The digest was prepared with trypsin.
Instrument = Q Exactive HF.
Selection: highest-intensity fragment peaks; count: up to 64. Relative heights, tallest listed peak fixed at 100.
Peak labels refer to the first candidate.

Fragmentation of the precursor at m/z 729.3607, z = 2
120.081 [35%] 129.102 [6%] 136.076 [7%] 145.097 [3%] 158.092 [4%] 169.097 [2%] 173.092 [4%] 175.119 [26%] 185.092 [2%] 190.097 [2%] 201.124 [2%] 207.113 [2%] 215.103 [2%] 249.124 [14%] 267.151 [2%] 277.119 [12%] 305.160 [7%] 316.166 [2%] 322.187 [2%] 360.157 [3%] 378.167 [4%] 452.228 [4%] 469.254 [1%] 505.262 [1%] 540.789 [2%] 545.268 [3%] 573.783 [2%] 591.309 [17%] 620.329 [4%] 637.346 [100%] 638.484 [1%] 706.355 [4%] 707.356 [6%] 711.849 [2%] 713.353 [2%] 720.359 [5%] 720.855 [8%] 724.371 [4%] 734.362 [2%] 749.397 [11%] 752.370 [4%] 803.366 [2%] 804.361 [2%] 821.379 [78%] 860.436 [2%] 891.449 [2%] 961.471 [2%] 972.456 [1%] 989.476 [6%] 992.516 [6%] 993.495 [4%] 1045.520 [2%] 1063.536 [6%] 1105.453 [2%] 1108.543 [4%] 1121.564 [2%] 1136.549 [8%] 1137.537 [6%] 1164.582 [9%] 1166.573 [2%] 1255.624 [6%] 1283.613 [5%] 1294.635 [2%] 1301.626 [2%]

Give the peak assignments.
y_5 = 637.346; b_7 = 821.379; imm. F = 120.081; y_1 = 175.119; y_10++ = 591.309; a_2 = 249.124; b_2 = 277.119; y_10-NH3 = 1164.582; b_10 = 1136.549; prec-NH3++ = 720.855; y_2-NH3 = 305.160; y_9-NH3 = 1063.536; b_9 = 989.476; prec-H2O++ = 720.359; b_11 = 1283.613; y_6 = 752.370; b_3 = 378.167; y_5-NH3 = 620.329; a_10 = 1108.543; internal-TA = 173.092; y_3-NH3 = 452.228; y_1-NH3 = 158.092; b_6 = 706.355; internal-TA-CO = 145.097; b_3-H2O = 360.157; y_2 = 322.187; internal-PA = 169.097; y_7-NH3 = 891.449; internal-PAF = 316.166; a_9 = 961.471; b_7-NH3 = 804.361; y_9++ = 540.789; y_6-H2O = 734.362; b_7-H2O = 803.366; y_3 = 469.254; y_8++ = 505.262; b_9-NH3 = 972.456

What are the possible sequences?
FETATRDPAFFR
Conf.: almost certain